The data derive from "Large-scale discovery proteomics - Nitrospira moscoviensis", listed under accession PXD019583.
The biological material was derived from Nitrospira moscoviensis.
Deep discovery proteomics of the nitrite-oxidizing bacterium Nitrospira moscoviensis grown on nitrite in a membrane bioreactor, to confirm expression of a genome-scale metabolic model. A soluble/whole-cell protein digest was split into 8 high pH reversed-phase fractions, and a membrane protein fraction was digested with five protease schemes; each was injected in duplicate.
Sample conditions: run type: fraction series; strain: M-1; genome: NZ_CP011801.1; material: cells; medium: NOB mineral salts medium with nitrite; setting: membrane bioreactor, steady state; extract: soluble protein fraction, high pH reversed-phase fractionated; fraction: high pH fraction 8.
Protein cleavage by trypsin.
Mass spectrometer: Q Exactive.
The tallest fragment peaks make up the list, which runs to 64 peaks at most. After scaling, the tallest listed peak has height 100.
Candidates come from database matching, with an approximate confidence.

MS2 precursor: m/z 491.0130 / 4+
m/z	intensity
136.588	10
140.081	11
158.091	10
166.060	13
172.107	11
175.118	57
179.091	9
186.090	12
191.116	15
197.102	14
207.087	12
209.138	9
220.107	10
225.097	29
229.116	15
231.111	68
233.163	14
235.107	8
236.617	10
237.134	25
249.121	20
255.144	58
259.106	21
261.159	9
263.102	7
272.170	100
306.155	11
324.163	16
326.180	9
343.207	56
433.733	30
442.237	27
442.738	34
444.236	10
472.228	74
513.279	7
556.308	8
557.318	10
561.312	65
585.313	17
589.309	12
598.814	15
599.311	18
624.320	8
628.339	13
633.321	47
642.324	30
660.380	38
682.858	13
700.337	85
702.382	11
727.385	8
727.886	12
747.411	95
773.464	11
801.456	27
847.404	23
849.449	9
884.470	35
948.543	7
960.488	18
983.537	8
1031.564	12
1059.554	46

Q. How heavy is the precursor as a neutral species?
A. 1960.023 Da, which is the difference m/z − 1.00728 multiplied by 4.

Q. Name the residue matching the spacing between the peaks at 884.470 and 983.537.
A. Taking the difference yields 99.067, in agreement with valine (V), residue mass 99.068.

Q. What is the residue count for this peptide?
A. Residues: 17.

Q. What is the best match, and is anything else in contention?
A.
1. EFGRLDFLVHSVAFAPR, 99%

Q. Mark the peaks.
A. 272.170 = y2, 747.411 = y7, 700.337 = b6-H2O, 472.228 = b4-H2O, 561.312 = y5, 255.144 = y2-NH3, 175.118 = y1, 343.207 = y3, 1059.554 = b9-H2O, 660.380 = y6, 884.470 = y8, 442.738 = y8++, 642.324 = b11-H2O++, 433.733 = y8-H2O++, 225.097 = internal HS, 442.237 = internal GRLD, 237.134 = internal VH, 847.404 = b7-H2O, 259.106 = b2-H2O, 249.121 = a2, 960.488 = b8-H2O, 599.311 = b10-H2O++ isotope, 585.313 = b5-H2O, 324.163 = internal VHS, 598.814 = b10-H2O++, 229.116 = internal LD, 233.163 = internal FL-CO, 197.102 = internal HS-CO, 727.886 = y13-NH3++, 207.087 = internal HS-H2O, 172.107 = y3++, 306.155 = internal VHS-H2O, 236.617 = b4-H2O++, 158.091 = y1-NH3, 136.588 = y2++, 326.180 = y3-NH3, 261.159 = internal FL, 209.138 = internal VH-CO, 727.385 = b13-H2O++, 235.107 = internal DF-CO, 983.537 = y9, 263.102 = internal DF

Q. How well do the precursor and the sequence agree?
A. From the calculated m/z, 491.0153, an error of -4.6 ppm follows.

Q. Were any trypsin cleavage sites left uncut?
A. n = 1; after R4.

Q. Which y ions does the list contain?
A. y1, y2, y3, y5, y6, y7, y8 and y9.